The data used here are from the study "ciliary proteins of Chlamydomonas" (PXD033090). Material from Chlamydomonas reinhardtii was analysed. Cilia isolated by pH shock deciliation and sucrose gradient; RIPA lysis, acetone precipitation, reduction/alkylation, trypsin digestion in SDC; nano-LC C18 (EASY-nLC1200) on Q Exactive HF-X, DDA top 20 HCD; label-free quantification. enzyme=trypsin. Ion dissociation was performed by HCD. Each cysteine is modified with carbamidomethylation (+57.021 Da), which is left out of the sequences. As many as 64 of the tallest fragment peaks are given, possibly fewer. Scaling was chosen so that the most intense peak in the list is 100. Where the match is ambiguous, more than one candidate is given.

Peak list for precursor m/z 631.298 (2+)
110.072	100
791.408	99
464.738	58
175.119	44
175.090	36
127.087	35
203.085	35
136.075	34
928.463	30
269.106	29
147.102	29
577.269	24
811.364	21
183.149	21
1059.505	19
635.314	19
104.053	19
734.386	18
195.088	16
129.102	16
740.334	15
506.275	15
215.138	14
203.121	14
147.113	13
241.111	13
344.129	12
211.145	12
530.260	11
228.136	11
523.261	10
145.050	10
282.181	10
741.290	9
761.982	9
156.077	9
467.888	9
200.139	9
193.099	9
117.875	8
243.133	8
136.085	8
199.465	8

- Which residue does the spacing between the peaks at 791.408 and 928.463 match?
  Gap: 137.055 | Match: histidine (H) | Residue mass: 137.059

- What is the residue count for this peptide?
  11 amino acid residues.

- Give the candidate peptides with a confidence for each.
  AMMHGVETMVR
Reliability: 99%

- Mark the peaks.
  175.12 [y1], 506.28 [y4], 635.31 [y5], 734.39 [y6], 791.41 [y7], 928.46 [y8], 464.74 [y8++], 1059.51 [y9], 530.26 [y9++], 203.09 [b2], 175.09 [a2], 195.09 [int. HG], 241.11 [int. MH-CO], 269.11 [int. MH], 104.05 [immonium M], 110.07 [immonium H]

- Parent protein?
  EF-hand domain-containing protein (CHLRE_07g347050v5, A0A2K3DL29), residues 172 to 182; it is shared, with other genes numbering 1.

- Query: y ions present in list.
  y1, y4, y5, y6, y7, y8 and y9.

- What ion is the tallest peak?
  The peak at m/z 110.072 is immonium H: the immonium ion of histidine.